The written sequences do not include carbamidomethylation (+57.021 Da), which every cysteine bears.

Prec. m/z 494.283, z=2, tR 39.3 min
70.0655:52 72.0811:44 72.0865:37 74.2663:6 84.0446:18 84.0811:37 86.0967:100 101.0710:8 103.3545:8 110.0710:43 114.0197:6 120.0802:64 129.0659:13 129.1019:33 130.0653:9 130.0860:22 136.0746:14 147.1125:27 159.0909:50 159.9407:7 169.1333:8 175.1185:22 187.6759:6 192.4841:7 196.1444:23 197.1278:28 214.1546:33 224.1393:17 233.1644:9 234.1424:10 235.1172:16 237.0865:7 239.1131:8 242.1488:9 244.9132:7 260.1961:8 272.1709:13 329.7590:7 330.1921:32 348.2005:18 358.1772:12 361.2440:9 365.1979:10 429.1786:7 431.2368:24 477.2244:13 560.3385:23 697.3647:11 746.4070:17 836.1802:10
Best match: QIWAQTIK
Probability correct: 0.99
Close rivals: nothing close
Modifications: none | Elemental formula: C46H74N12O12 | Calculated mass: 986.5549 Da | Explained intensity: 40% | Bond coverage: 5 of 7 | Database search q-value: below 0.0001 | Protein match: Lipoprotein (NITMOv2_4581, A0A0K2GJC6) | Species: Nitrospira moscoviensis | Precursor neutral mass: 986.551 Da
Fragment assignments: y1 147.1125; y2 260.1961; y3 361.2440; y5 560.3385; b2 242.1488; y1-18 129.1019; y1-17 130.0860; y6-17(2+) 365.1979; b2-18 224.1393; a1 101.0710; a2 214.1546; imm. Q-17 84.0446; imm. K-17 84.0811; imm. L/I 86.0967; imm. W 159.0909

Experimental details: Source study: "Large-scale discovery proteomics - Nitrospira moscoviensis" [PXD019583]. Species: Nitrospira moscoviensis. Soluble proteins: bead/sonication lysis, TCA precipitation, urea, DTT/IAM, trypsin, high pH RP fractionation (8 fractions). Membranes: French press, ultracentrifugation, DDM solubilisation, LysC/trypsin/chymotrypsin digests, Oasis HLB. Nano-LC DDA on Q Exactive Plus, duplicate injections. Digestion was done with trypsin.